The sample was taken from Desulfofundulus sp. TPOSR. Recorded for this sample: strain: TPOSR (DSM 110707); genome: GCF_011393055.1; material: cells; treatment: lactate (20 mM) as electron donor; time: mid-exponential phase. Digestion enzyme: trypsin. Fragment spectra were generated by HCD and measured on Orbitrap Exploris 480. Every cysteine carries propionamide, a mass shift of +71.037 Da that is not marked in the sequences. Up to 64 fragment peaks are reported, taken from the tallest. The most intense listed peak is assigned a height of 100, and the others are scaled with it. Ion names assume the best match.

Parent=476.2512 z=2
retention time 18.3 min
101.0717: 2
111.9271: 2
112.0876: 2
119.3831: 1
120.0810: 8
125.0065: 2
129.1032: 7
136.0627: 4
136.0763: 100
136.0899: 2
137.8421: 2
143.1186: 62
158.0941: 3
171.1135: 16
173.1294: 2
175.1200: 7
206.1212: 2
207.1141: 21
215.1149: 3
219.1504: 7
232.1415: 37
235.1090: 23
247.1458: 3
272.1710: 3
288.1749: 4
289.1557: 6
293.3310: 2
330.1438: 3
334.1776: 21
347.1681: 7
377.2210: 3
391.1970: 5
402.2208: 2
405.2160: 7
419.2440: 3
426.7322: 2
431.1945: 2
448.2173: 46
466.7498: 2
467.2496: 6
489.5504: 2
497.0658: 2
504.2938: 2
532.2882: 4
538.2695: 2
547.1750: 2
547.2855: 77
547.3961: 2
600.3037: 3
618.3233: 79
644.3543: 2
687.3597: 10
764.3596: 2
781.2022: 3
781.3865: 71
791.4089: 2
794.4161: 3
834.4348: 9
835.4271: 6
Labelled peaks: y1 175.1200 | y2 232.1415 | y3 347.1681 | y4 448.2173 | y5 547.2855 | y6 618.3233 | y7 781.3865 | y7++ 391.1970 | b2 171.1135 | b3 334.1776 | b4 405.2160 | y1-NH3 158.0941 | y2-NH3 215.1149 | y3-NH3 330.1438 | y4-NH3 431.1945 | y7-NH3 764.3596 | a2 143.1186 | a4 377.2210 | precursor-H2O++ 467.2496 | internal YA-CO 207.1141 | internal YA 235.1090 | imm. R-NH3 112.0876 | imm. Y 136.0763
Rank 1: GIYAVTDGR
Est. probability: 99%
Precursor error: +6.0 ppm
Share of listed intensity explained: 84%
Cleavages seen: 7 of 8
Measured neutral mass: 950.488 Da
Order not fixed by the main ion series: G1-I2